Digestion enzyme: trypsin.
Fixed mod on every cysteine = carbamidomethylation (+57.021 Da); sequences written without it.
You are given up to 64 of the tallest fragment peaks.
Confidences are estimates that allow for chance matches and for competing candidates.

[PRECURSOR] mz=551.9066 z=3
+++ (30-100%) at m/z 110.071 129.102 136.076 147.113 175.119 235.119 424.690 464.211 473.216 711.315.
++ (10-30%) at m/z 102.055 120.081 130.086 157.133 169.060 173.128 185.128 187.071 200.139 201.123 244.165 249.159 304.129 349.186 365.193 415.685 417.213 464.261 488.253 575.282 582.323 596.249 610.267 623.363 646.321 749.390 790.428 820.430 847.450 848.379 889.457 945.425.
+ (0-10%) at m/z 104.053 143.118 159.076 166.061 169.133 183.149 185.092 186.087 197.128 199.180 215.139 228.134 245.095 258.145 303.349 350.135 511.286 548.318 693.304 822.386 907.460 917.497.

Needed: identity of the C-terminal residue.
Lysine (K).

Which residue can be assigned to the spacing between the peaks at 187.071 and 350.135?
The two peaks differ by 163.064; this matches tyrosine (Y), residue mass 163.063.

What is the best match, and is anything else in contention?
EGYIMDPHTATCMK, 99%

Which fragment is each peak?
immonium Y = 136.076, y8++ = 473.216, y1-H2O+ = 129.102, y6+ = 711.315, internal PH = 235.119, y7++ = 424.690, y1+ = 147.113, y8-H2O++ = 464.211, immonium H = 110.071, y7-H2O++ = 415.685, y8+ = 945.425, y7+ = 848.379, y1-NH3+ = 130.086, b2-H2O+ = 169.060, a1+ = 102.055, y5+ = 610.267, y10++ = 596.249, b2+ = 187.071, y6-H2O+ = 693.304, immonium M = 104.053, b3+ = 350.135, a2+ = 159.076